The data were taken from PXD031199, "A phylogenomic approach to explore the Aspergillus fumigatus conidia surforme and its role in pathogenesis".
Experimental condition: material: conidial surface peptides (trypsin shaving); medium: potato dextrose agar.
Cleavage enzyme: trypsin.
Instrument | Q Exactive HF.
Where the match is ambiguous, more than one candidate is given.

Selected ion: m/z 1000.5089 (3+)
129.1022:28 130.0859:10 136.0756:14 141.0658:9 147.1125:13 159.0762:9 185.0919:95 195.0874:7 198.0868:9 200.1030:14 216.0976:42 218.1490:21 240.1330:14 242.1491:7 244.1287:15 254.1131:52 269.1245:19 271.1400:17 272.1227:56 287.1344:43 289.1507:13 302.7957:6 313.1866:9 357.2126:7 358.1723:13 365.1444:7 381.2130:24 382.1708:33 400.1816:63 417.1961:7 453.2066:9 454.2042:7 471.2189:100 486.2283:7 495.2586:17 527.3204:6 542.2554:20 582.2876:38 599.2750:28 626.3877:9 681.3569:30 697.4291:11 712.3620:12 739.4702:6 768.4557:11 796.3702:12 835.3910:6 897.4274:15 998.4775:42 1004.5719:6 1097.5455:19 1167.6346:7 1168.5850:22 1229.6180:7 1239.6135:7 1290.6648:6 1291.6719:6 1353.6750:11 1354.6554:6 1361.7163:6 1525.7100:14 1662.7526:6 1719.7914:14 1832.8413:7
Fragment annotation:
147.1125 y1 +K
218.1490 y2 +A
381.2130 y3 +Y
495.2586 y4 +N
582.2876 y5 +S
681.3569 y6 +V
897.4274 y8 +TD
998.4775 y9 +T
1097.5455 y10 +V
1168.5850 y11 +A
1239.6135 y12 +A
1353.6750 y13 +N
1525.7100 y15 +GD
1662.7526 y16 +H
1719.7914 y17 +G
1229.6180 y24²⁺
185.0919 b2 +[Acetyl]-AA
272.1227 b3 +S
400.1816 b4 +Q
471.2189 b5 +A
542.2554 b6 +A
599.2750 b7 +G
712.3620 b8 +L
1167.6346 b12
129.1022 y1-H2O
130.0859 y1-NH3
1291.6719 y26-H2O²⁺
254.1131 b3-H2O
382.1708 b4-H2O
453.2066 b5-H2O
244.1287 a3
141.0658 int AS-H2O
159.0762 int AS
195.0874 int GH
198.0868 int SQ-H2O
200.1030 int QA
216.0976 int SQ
242.1491 int AGL
269.1245 int ASQ-H2O
271.1400 int QAA
287.1344 int ASQ
313.1866 int AAGL
357.2126 int VEK
358.1723 int ASQA
365.1444 int SNY
417.1961 int VTTD
136.0756 imm(Y)
Top candidate: [Acetyl]-AASQAAGLVEKVIGHGDNAAVTTDVSNYAK
Confidence: very strong
Modified residues: acetylation on the N-terminus
Monoisotopic mass: 2998.4996 Da
Mass error: +1.8 ppm
Share of listed intensity explained: 88%
Bonds covered: 23 of 29
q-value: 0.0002
Neutral mass: 2998.505 Da
Residues whose order the peaks leave open: A1-A2, V9-V12, G16-D17, T23-D24